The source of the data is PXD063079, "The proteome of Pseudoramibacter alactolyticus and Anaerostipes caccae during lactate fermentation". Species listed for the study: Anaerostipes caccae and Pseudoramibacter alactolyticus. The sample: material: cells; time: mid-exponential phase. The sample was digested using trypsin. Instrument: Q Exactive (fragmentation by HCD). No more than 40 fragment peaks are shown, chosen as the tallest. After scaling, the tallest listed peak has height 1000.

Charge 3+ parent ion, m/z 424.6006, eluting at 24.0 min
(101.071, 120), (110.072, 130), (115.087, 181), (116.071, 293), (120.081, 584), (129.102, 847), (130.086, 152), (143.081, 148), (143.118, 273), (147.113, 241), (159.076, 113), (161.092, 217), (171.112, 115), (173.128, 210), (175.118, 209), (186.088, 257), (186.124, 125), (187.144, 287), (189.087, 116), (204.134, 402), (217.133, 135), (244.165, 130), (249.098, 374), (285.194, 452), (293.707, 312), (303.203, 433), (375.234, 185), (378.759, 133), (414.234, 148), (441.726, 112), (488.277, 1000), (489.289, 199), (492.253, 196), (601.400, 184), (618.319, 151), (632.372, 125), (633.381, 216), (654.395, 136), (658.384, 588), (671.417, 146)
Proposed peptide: KKIPFGIGQVGK
Certainty: 99%
Mods: none | Elemental formula: C60H102N16O14 | Share of listed intensity explained: 58% | Backbone bonds with an ion: 7 of 11 | Taxon: Anaerostipes caccae | Measured neutral mass: 1270.780 Da | Order not fixed by the main ion series: I3-F5, G8-Q9
Fragment assignments:
147.11  y1
204.13  y2
303.20  y3
488.28  y5
658.38  y7
129.10  b2++
671.42  b6
130.09  y1-NH3
186.12  y2-H2O
285.19  y3-H2O
414.23  y4-NH3
654.40  b6-NH3
143.12  GI-CO internal
171.11  GI internal
186.09  GQ internal
101.07  Q immonium
120.08  F immonium